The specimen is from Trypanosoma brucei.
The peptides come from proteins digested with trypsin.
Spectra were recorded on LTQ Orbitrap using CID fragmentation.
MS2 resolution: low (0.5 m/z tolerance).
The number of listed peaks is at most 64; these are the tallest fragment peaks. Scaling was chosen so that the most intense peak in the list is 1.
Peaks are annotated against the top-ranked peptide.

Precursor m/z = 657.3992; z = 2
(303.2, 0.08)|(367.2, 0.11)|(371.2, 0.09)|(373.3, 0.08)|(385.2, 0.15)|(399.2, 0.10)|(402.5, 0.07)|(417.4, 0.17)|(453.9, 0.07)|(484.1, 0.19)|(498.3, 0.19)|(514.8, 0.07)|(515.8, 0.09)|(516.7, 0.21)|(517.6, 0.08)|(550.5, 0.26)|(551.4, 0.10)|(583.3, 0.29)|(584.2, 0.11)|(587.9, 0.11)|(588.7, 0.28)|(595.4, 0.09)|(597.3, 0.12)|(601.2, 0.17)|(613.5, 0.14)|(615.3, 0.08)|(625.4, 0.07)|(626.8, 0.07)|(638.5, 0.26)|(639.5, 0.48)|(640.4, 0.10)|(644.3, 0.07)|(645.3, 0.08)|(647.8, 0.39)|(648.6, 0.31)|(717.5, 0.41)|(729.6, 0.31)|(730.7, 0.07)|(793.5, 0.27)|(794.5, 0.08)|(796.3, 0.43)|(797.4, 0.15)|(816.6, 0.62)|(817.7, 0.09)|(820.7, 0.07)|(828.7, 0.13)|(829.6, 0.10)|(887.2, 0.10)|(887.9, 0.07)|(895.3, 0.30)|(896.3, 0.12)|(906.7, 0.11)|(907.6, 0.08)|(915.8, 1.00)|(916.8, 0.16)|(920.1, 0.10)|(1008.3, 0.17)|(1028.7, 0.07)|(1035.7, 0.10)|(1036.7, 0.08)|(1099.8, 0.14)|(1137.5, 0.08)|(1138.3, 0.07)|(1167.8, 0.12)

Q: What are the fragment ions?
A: y2 +RK (303.2); y3 +V (402.5); y5 +EW (717.5); y6 +V (816.6); y7 +V (915.8); y8 +L (1028.7); y8^2 (514.8); y9 +A (1099.8); y9^2 (550.5); y10^2 +T (601.2); b4 (399.2); b5 +V (498.3); b6 +V (597.3); b10 (1167.8); y3-17 (385.2); y6 13C (817.7); y7 13C (916.8)

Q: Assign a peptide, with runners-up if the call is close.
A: ITALVVEWVRK
Reliability: 99%

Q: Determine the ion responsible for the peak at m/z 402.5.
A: The peak at m/z 402.5 belongs to y3, i.e. the last 3 residues (VRK), charge 1+.